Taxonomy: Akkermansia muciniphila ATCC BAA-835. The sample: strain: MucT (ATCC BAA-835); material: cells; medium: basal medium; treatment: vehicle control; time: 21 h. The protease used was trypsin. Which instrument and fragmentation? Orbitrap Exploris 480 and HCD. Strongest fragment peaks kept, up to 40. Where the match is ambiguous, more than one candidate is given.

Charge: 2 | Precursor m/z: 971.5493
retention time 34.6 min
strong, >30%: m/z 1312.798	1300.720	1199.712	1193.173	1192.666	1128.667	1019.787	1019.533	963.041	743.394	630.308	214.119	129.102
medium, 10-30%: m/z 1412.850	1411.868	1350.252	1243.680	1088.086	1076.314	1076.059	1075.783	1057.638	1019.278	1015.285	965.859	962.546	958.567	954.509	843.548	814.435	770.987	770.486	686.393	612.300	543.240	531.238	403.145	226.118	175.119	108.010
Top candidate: TGEDKVIAAVDKALEKVR (prob. 0.99)
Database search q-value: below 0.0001
Protein's organism: Akkermansia muciniphila
Stretches of unproven order: T1-D4, K12-V17
Fragment matches: {"y1": 175.12, "b4": 403.15, "b5": 531.24, "b6-H2O": 612.30, "b6": 630.31, "b7": 743.39, "y14^2": 770.49, "y14^2 13C": 770.99, "b8": 814.44, "y7": 843.55, "y8": 958.57, "parent-H2O^2": 962.55, "parent-NH3^2": 963.04, "y9": 1057.64, "y10": 1128.67, "y11": 1199.71, "y12": 1312.80, "y13": 1411.87}